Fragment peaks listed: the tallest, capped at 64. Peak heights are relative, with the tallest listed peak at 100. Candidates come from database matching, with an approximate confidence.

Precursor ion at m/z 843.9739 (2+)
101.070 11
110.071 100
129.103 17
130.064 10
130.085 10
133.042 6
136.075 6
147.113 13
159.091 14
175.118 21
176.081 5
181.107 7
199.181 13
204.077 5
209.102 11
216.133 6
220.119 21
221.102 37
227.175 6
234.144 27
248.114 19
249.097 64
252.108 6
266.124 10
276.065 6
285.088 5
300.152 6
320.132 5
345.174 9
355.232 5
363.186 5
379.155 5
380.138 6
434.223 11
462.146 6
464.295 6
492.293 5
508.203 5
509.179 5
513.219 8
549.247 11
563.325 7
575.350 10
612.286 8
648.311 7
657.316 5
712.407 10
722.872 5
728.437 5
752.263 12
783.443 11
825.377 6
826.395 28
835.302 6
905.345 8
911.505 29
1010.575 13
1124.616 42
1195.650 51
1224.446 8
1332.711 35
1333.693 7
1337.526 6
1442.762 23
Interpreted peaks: 175.12 -> y1, 575.35 -> y5, 712.41 -> y6, 783.44 -> y7, 911.51 -> y8, 1010.58 -> y9, 1124.62 -> y10, 1195.65 -> y11, 1332.71 -> y12, 227.18 -> b2, 355.23 -> b3, 492.29 -> b4, 563.33 -> b5, 1442.76 -> y13-H2O, 199.18 -> a2, 464.30 -> a4, 181.11 -> internal HA-CO, 209.10 -> internal HA, 266.12 -> internal QH, 101.07 -> Imm-Q, 110.07 -> Imm-H
Possible identities:
1. LIQHANVQAHSSLIR, confident
Chemical formula: C73H123N25O21
Matched intensity: 48%
Bond coverage: 10 of 14
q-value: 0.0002
Observed mass: 1685.933 Da

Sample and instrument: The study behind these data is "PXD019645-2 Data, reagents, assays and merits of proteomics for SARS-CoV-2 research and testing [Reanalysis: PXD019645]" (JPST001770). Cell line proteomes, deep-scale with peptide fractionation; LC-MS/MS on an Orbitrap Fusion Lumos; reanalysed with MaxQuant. Digest: trypsin. The mass spectrometer was Orbitrap Fusion Lumos.